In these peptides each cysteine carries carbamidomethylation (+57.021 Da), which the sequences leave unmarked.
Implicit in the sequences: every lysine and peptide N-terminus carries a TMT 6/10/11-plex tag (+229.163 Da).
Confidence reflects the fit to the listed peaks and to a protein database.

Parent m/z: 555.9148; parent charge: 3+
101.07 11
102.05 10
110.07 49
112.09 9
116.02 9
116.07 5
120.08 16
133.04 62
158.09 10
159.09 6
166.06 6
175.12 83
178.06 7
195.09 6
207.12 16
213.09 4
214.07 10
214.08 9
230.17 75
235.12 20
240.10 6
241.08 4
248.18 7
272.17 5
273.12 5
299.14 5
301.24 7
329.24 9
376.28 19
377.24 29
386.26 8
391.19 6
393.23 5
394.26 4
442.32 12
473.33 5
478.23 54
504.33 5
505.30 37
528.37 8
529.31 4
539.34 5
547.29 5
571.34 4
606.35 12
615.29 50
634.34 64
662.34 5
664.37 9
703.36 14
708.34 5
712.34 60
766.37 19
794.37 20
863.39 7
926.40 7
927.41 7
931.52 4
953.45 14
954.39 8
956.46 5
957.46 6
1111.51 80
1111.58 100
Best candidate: FQECCPHSTDR
Confidence: almost certain
PTMs: only the fixed ones | Error: -0.7 ppm | Backbone bonds with an ion: 9 of 10 | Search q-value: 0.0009 | From protein: Heterogeneous nuclear ribonucleoprotein K (HNRNPK, P61978) | Precursor neutral mass: 1664.723 Da | Peptide ends: one end was not made by the enzyme | Stretches of unproven order: T9-D10
Interpreted peaks: 175.12 [y1] | 391.19 [y3] | 478.23 [y4] | 615.29 [y5] | 712.34 [y6] | 377.24 [b1] | 505.30 [b2] | 634.34 [b3] | 794.37 [b4] | 158.09 [y1-NH3] | 273.12 [y2-NH3] | 299.14 [y5-H2O^2] | 606.35 [a3] | 766.37 [a4] | 207.12 [PH-CO internal] | 235.12 [PH internal] | 101.07 [immonium Q] | 102.05 [immonium E] | 110.07 [immonium H] | 112.09 [immonium R-NH3] | 120.08 [immonium F] | 133.04 [immonium C(cam)] | 230.17 [intact tag]

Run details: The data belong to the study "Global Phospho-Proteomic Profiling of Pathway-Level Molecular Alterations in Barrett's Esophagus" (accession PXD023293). The sample analysed here came from Homo sapiens. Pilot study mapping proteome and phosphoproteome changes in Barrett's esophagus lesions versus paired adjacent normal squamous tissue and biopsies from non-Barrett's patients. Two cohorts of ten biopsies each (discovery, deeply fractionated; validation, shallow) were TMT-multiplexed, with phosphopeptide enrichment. The sample: material: esophageal biopsy; multiplexed: Barrett's esophagus, paired adjacent normal and non-Barrett's control biopsies. The proteins had been digested by trypsin. Measurements were performed with Q Exactive HF-X as the instrument. Peaks come from MaxQuant's processed lists, in which most multiply charged fragments are given as 1+.